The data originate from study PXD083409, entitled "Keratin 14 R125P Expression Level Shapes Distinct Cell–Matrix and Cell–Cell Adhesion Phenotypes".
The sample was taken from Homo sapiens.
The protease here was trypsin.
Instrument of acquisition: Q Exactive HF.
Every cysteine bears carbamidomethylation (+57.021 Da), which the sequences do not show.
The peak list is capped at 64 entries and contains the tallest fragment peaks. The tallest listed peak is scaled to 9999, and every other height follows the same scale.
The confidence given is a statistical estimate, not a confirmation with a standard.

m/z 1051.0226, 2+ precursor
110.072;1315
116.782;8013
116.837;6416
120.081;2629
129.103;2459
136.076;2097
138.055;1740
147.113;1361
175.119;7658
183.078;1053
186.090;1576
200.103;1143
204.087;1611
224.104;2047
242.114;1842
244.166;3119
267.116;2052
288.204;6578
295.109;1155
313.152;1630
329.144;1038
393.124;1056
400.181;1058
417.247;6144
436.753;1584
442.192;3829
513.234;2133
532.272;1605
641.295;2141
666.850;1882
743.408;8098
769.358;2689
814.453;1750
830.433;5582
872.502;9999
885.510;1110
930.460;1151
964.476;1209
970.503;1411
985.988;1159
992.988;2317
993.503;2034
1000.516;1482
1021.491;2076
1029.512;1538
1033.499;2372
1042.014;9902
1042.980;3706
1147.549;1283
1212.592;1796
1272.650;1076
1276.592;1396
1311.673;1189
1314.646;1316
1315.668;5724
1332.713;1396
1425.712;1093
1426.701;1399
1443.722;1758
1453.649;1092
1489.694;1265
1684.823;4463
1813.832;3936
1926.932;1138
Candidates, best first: {"[Acetyl]-AQAEAQQPTFDALRDELR": "85%"}
Theoretical neutral mass: 2100.0236 Da | Mass error: +3.4 ppm | Explained intensity: 55% | Backbone bonds with an ion: 11 of 17 | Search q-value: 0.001 | Precursor neutral mass: 2100.031 Da | Residues whose order the peaks leave open: A1-Q2, P8-D11, A12-R14
Matched peaks:
110.072;1315 ?
116.782;8013 ?
116.837;6416 ?
120.081;2629 imm. F
129.103;2459 ?
136.076;2097 ?
138.055;1740 ?
147.113;1361 ?
175.119;7658 y1
183.078;1053 ?
186.090;1576 ?
200.103;1143 internal QA
204.087;1611 ?
224.104;2047 b2-H2O
242.114;1842 b2
244.166;3119 ?
267.116;2052 ?
288.204;6578 y2
295.109;1155 ?
313.152;1630 b3
329.144;1038 internal QAE
393.124;1056 ?
400.181;1058 internal QAEA
417.247;6144 y3
436.753;1584 ?
442.192;3829 b4
513.234;2133 b5
532.272;1605 y4
641.295;2141 b6
666.850;1882 y11++
743.408;8098 ?
769.358;2689 b7
814.453;1750 ?
830.433;5582 y14++
872.502;9999 y7
885.510;1110 ?
930.460;1151 y16++
964.476;1209 ?
970.503;1411 y8-NH3
985.988;1159 y17-NH3++
992.988;2317 ?
993.503;2034 ?
1000.516;1482 ?
1021.491;2076 ?
1029.512;1538 ?
1033.499;2372 ?
1042.014;9902 precursor-H2O++
1042.980;3706 ?
1147.549;1283 ?
1212.592;1796 ?
1272.650;1076 ?
1276.592;1396 ?
1311.673;1189 ?
1314.646;1316 ?
1315.668;5724 y11-NH3
1332.713;1396 y11
1425.712;1093 ?
1426.701;1399 ?
1443.722;1758 y12-NH3
1453.649;1092 ?
1489.694;1265 ?
1684.823;4463 b15
1813.832;3936 b16
1926.932;1138 b17